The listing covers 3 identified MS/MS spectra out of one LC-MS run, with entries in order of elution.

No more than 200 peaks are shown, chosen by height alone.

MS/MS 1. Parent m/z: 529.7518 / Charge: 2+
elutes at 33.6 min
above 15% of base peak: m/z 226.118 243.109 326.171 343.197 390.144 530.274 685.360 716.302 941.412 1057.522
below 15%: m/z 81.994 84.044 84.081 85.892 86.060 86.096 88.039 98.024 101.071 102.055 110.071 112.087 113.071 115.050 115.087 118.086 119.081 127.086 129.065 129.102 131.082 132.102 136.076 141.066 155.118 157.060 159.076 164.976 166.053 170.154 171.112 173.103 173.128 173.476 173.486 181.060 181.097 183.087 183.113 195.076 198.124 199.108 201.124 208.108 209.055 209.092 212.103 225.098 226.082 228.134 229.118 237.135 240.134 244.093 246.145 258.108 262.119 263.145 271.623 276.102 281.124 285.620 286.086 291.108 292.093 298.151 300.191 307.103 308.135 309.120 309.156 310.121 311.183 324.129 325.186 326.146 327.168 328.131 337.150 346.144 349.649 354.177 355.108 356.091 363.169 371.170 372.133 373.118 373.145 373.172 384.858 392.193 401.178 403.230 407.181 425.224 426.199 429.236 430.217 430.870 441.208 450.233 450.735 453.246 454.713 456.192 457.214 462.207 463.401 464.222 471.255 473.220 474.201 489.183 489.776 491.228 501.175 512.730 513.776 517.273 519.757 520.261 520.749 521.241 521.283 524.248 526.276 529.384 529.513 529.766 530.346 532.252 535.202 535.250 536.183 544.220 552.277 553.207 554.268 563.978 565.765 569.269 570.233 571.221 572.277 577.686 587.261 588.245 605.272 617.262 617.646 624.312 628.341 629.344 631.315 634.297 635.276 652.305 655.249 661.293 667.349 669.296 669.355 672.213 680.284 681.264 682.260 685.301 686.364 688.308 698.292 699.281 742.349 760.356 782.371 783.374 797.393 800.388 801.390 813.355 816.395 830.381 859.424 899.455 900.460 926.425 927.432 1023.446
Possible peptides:
* NQM[Oxidation]PTQPQV [99%]
Error: +2.6 ppm
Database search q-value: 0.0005
Measured neutral mass: 1057.489 Da
Ion assignments:
716.302,b6
343.197,y3
390.144,b3
226.118,internal QP
941.412,b8
243.109,b2
326.171,y3-NH3
698.292,b6-H2O
699.281,b6-NH3
669.355,y6
588.245,b5
84.044,imm Q-NH3
229.118,y2-NH3
652.305,b6-CH4SO
520.749,parent-H2O 2+
101.071,imm Q
228.134,y2-H2O
326.146,b3-CH4SO
570.233,b5-H2O
198.124,internal QP-CO
226.082,b2-NH3
181.097,internal PT-H2O
246.145,y2
474.201,internal QM[Oxidation]PT
309.156,internal PTQ-H2O
521.241,parent-NH3 2+
373.118,b3-NH3
118.086,y1
471.255,y4
328.131,internal M[Oxidation]PT-H2O
813.355,b7
372.133,b3-H2O
327.168,internal PTQ
816.395,y7
571.221,b5-NH3
453.246,y4-H2O
225.098,b2-H2O
354.177,internal QPQ
552.277,internal PTQPQ
688.308,a6
325.186,y3-H2O
276.102,internal QM[Oxidation]
199.108,internal PT
171.112,internal PT-CO
346.144,internal M[Oxidation]PT
524.248,b5-CH4SO
Looks chimeric with: SLVENNERV (2+, m/z 530.28): b2 201.124, b3 300.191, y3 403.230, b4 429.236, y4 517.273, y5 631.315, y6 760.356, y7 859.424

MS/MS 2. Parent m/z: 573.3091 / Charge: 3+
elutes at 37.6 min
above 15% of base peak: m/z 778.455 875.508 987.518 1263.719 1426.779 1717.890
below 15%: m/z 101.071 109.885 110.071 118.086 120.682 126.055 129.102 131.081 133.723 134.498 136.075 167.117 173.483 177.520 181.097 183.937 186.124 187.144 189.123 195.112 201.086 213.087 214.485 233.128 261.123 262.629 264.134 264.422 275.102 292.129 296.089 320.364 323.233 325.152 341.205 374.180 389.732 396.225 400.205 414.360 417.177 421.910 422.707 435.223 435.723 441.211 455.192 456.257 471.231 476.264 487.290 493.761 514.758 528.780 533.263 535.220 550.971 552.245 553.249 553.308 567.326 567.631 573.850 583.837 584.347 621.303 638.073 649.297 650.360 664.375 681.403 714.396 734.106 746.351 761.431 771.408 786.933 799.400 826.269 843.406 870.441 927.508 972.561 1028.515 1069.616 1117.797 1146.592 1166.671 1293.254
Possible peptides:
* YQYPPPPPPPPPSRK [99%]
Error: +3.9 ppm
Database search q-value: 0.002
Measured neutral mass: 1716.905 Da
Ion assignments:
1263.719,y12
1426.779,y13
875.508,y8
778.455,y7
1069.616,y10
972.561,y9
292.129,b2
681.403,y6
649.297,b5
455.192,b3
746.351,b6
136.075,imm Y
843.406,b7
552.245,b4
584.347,y5
583.837,y11 2+
195.112,internal PP
129.102,y1-H2O
1166.671,y11
664.375,y6-NH3
567.326,y5-NH3
567.631,parent-NH3 3+
275.102,b2-NH3
389.732,y7 2+
167.117,internal PP-CO
341.205,y6 2+
535.220,b4-NH3
421.910,y12 3+
233.128,internal YP-CO
476.264,y13 3+
761.431,y7-NH3
621.303,a5
261.123,internal YP
264.134,a2
101.071,imm Q
553.249,b4 M+1

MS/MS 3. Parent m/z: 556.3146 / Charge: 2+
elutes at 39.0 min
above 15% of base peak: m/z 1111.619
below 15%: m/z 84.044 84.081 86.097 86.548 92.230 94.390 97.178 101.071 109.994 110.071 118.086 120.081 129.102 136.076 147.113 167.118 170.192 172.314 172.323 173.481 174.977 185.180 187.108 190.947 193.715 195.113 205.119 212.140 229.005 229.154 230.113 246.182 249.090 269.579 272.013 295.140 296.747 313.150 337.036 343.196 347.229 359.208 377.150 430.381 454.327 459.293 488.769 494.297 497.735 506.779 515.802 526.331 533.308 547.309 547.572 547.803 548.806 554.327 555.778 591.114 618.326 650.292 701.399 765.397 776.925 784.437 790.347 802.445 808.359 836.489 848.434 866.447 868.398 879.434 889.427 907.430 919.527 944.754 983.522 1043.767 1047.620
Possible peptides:
* KM[Oxidation]TQLFTKV [90%]
Error: +3.5 ppm
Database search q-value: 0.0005
Measured neutral mass: 1110.615 Da
Ion assignments:
1111.619,parent
84.081,imm K-NH3
866.447,b7
765.397,b6
120.081,imm F
212.140,b2-CH4SO
246.182,y2
86.097,imm L/I
983.522,y8
618.326,b5
547.803,parent-NH3 2+
802.445,b7-CH4SO
848.434,b7-H2O
701.399,b6-CH4SO
836.489,y7
488.769,b8-H2O 2+
919.527,y8-CH4SO
347.229,y3
101.071,imm Q
84.044,imm Q-NH3
118.086,y1
547.309,parent-H2O 2+
554.327,b5-CH4SO
229.154,y2-NH3
494.297,y4

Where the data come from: The specimen is from Homo sapiens. HLA-I complexes from SK-N-MC/HLA-A*02:01 cells were immunoprecipitated (bb7.2 then w6/32) and acid-eluted. Peptides were fractionated on monolithic C18 RP-HPLC into pools, then analysed label-free on an Orbitrap Fusion. The sample: run type: fraction series; strain: SK-N-MC expressing HLA-A*02:01; material: cells; health: Ewing sarcoma; treatment: untreated; extract: HLA class I peptides (bb7.2 immunoprecipitation); fraction: 2. The peptides were measured without protease digestion. The instrument was Orbitrap Fusion.